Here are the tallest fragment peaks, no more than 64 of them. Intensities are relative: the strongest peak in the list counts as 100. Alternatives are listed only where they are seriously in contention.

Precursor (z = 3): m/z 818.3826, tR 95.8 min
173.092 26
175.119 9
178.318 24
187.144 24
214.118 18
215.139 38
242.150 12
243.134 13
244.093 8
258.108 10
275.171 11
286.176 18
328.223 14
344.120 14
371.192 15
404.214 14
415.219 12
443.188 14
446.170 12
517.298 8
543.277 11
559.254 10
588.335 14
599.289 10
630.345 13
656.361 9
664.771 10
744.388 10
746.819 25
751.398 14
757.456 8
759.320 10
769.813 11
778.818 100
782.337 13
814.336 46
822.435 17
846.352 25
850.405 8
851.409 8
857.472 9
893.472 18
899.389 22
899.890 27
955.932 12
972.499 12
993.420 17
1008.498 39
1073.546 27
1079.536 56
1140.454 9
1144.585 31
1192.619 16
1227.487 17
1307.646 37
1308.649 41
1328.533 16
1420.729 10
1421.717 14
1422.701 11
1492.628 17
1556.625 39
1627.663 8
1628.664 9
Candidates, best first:
* TAIEQLGIAPMTSM(ox)FSC(cam)GTHER (0.99)
Precursor mass error: +3.0 ppm
Share of listed intensity explained: 46%
Bonds covered: 15 of 21
Annotation:
173.092 26 b2
175.119 9 y1
178.318 24 none
187.144 24 none
214.118 18 none
215.139 38 none
242.150 12 GIA internal
243.134 13 none
244.093 8 none
258.108 10 none
275.171 11 none
286.176 18 b3
328.223 14 none
344.120 14 none
371.192 15 IEQ internal
404.214 14 none
415.219 12 b4
443.188 14 none
446.170 12 none
517.298 8 none
543.277 11 b5
559.254 10 none
588.335 14 none
599.289 10 y5
630.345 13 none
656.361 9 b6
664.771 10 y11²⁺
744.388 10 none
746.819 25 y13-CH4SO²⁺
751.398 14 none
757.456 8 none
759.320 10 y6
769.813 11 y13-H2O²⁺
778.818 100 y13²⁺
782.337 13 y14-CH4SO²⁺
814.336 46 y14²⁺
822.435 17 none
846.352 25 y7
850.405 8 none
851.409 8 none
857.472 9 none
893.472 18 none
899.389 22 y16²⁺
899.890 27 y16²⁺ M+1
955.932 12 y17²⁺
972.499 12 none
993.420 17 y8
1008.498 39 none
1073.546 27 none
1079.536 56 none
1140.454 9 y9
1144.585 31 none
1192.619 16 none
1227.487 17 y10
1307.646 37 none
1308.649 41 none
1328.533 16 y11
1420.729 10 none
1421.717 14 none
1422.701 11 none
1492.628 17 y13-CH4SO
1556.625 39 y13
1627.663 8 y14
1628.664 9 y14 M+1

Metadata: Recorded for this sample: organism: Homo sapiens; method: Orbitrap Fusion Lumos, trypsin digest, EThcD. The proteins had been digested by trypsin. The technique used to fragment the peptides was HCD.